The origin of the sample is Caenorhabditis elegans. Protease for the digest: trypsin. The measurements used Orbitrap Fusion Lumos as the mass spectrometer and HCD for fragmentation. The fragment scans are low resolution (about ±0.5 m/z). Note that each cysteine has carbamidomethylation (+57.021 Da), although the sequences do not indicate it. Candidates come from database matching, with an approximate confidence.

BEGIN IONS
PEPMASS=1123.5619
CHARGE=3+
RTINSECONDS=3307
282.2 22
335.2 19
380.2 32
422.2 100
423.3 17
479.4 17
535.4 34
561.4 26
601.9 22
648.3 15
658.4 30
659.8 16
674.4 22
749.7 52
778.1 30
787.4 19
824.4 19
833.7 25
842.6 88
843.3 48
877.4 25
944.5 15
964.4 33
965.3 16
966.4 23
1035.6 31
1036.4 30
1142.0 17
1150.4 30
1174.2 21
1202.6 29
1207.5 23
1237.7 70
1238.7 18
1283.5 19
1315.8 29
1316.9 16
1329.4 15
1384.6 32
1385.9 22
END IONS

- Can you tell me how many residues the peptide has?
  30 residues long.

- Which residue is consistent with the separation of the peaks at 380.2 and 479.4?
  A difference of 99.2 is observed; it matches valine (V), residue mass 99.1.

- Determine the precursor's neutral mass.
  That works out to 3367.664 Da: (m/z − 1.00728) × 3.

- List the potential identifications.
  SEYVYKFDGLLLSGLPTTFSDASQTLISCR
Confidence: near certain, 99%

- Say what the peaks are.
  335.2 y2, 380.2 b3, 422.2 y3, 423.3 y3+i, 479.4 b4, 535.4 y4, 601.9 b10²⁺, 648.3 y5, 658.4 b11²⁺, 749.7 y6, 833.7 y15-H2O²⁺, 842.6 y15²⁺, 843.3 b15²⁺, 877.4 y7, 964.4 y8 or y26³⁺, 1035.6 y9, 1150.4 y10, 1202.6 b10, 1237.7 y11, 1238.7 y11+i, 1315.8 b11, 1316.9 b11+i, 1384.6 y12

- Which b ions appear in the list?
  b3, b4, b10, b11 and b15.

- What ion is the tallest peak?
  m/z 422.2 is y3: the last 3 residues (SCR), charge 1+.

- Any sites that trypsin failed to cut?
  The missed-cleavage count is 1, with no cut after K6.

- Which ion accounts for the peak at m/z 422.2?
  m/z 422.2, ion y3, the last 3 residues (SCR), charge 1+.